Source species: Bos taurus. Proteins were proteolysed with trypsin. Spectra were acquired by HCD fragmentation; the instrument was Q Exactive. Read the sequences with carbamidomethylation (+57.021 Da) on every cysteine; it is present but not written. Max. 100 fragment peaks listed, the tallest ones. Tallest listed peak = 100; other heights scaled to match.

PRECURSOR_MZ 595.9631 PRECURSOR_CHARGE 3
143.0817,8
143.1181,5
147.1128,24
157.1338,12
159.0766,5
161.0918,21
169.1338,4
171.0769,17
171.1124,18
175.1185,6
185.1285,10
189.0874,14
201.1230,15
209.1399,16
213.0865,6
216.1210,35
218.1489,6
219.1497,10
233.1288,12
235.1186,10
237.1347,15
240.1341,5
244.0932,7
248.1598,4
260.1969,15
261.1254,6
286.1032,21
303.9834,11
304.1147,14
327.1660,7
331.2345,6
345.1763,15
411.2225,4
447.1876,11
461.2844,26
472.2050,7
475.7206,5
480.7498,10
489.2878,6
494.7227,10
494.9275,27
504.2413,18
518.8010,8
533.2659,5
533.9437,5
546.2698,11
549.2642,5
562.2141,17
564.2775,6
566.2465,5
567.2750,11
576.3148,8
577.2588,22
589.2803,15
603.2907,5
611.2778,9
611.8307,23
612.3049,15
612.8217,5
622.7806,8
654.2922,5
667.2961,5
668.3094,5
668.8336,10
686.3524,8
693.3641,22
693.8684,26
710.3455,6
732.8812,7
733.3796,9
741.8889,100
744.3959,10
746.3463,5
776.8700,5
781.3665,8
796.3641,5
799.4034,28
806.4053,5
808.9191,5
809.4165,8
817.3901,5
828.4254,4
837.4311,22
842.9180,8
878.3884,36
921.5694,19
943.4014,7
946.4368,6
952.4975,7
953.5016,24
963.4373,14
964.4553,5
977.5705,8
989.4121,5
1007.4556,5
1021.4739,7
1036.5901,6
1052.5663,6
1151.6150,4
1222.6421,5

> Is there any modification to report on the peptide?
No reportable modification.

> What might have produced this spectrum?
TSDPYADDPIRHSALK (prob. 99%)

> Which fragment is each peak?
147.1128	y1
161.0918	a2
171.0769	b2-H2O
189.0874	b2
201.1230	y4-NH3^2
260.1969	y2
286.1032	b3-H2O
304.1147	b3
331.2345	y3
447.1876	int DPYA
461.2844	y8^2
494.9275	y13^3
518.8010	y9^2
562.2141	int PYADD
576.3148	y10^2
611.8307	y11^2
693.3641	y12^2
693.8684	y12^2 iso1
732.8812	y13-H2O^2
733.3796	y13-NH3^2
741.8889	y13^2
799.4034	y14^2
842.9180	y15^2
921.5694	y8
1036.5901	y9
1151.6150	y10
1222.6421	y11